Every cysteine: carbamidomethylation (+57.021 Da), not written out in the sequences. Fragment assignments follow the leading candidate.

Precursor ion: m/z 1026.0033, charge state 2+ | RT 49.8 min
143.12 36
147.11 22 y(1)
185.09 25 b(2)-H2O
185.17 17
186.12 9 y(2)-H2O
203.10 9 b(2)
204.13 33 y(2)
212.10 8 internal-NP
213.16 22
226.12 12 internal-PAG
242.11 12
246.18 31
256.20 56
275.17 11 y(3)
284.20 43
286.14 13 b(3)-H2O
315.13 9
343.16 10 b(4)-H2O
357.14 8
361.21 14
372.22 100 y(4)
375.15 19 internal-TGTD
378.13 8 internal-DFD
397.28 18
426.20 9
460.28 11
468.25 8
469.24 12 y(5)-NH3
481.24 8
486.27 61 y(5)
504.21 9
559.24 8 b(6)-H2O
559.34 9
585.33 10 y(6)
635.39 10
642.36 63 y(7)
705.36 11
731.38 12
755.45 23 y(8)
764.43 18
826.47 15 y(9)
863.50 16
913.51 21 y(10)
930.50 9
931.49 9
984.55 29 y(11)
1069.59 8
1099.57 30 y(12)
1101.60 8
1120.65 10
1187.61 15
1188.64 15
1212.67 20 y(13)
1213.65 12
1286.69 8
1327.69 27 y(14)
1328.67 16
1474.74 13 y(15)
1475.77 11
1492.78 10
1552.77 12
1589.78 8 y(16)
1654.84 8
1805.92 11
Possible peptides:
1. TTTGTDFDLDASAIGVNPAGK - very high
Mods: none | Chemical formula: C87H139N23O34 | Backbone bonds with an ion: 17 of 20 | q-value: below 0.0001 | Order not shown by the fragments: T3-T5

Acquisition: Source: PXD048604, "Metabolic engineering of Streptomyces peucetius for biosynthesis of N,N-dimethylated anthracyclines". Sample: Streptomyces peucetius subsp. caesius. Protease used: trypsin. Measured on Q Exactive HF (HCD).